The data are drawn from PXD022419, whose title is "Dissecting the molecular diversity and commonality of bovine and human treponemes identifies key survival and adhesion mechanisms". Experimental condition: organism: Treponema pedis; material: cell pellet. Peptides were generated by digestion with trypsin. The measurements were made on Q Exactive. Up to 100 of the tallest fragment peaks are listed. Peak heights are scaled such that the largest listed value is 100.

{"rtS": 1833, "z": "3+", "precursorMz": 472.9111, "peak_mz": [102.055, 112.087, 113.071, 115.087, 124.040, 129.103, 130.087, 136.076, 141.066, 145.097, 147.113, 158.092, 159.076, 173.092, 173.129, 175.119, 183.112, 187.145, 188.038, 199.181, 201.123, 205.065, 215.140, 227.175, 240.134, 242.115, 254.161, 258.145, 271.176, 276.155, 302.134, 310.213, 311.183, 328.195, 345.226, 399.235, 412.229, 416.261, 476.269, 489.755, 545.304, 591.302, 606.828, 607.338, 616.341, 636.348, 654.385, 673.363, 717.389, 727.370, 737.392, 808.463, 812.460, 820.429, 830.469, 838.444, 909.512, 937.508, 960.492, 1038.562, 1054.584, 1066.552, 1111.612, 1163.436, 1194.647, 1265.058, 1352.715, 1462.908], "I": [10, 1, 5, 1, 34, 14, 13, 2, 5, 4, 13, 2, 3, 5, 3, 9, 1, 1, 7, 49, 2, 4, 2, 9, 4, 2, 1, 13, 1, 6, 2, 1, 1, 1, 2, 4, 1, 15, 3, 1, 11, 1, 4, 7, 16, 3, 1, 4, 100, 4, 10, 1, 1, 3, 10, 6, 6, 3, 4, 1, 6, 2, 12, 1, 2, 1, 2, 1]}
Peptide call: GM[+15.9949]TGPRPLDTVEK - high, 99%
Modified residues: oxidation on M2; Molecular formula: C59H101N17O21S; Calculated monoisotopic mass: 1415.7079 Da; Error: +2.5 ppm; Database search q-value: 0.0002; Stretches of unproven order: G1-M2, P5-L8, T10-V11
Interpreted peaks: 147.113: y1 +K, 276.155: y2 +E, 476.269: y4 +TV, 591.302: y5 +D, 1054.584: y9, 1111.612: y10 +G, 606.828: y11^2+ +T, 205.065: b2 +GM[+15.9949], 129.103: y1-H2O, 130.087: y1-NH3, 258.145: y2-H2O, 1194.647: y11-H2O, 141.066: b2-CH4SO, 242.115: b3-CH4SO, 102.055: immonium E, 112.087: immonium R-NH3
Probable co-eluting peptide: IITAEAGIR [z=2] - 175.119: y1, 227.175: b2, 345.226: y3, 416.261: y4, 545.304: y5, 616.341: y6, 717.389: y7, 830.469: y8